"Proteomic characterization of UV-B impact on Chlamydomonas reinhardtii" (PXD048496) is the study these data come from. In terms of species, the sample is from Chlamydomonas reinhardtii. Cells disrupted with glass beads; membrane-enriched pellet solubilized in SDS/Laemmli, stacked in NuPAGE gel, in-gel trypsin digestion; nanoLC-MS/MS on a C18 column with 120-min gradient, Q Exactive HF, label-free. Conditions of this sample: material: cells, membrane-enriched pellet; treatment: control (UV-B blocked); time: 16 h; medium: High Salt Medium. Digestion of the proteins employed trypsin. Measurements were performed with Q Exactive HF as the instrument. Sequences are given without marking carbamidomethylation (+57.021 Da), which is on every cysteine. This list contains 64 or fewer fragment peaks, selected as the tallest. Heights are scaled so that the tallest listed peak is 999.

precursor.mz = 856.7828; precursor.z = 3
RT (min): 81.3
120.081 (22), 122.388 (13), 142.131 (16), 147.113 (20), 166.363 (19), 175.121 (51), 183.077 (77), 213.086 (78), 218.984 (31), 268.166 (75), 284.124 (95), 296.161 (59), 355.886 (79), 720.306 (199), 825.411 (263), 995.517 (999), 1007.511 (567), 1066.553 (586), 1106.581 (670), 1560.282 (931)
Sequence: VALTDIHDAAVPDALAGLTEGTYVR - 90%
PTMs: none
Molecular formula: C113H182N30O38
Precursor mass error: +1.3 ppm
Share of listed intensity explained: 70%
Bonds covered: 6 of 24
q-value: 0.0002
Protein: S1 motif domain-containing protein (CHLRE_10g428750v5, A0A2K3D9Q2)
Organism: Chlamydomonas reinhardtii
Order not shown by the fragments: V1-A10, P12-L15, G17-L18, T19-V24
Matched peaks:
m/z 175.121: y1
m/z 213.086: int(PD)
m/z 268.166: int(AVP)
m/z 284.124: int(PDA)
m/z 825.411: y7
m/z 995.517: y9
m/z 1007.511: b10
m/z 1066.553: y10
m/z 1106.581: b11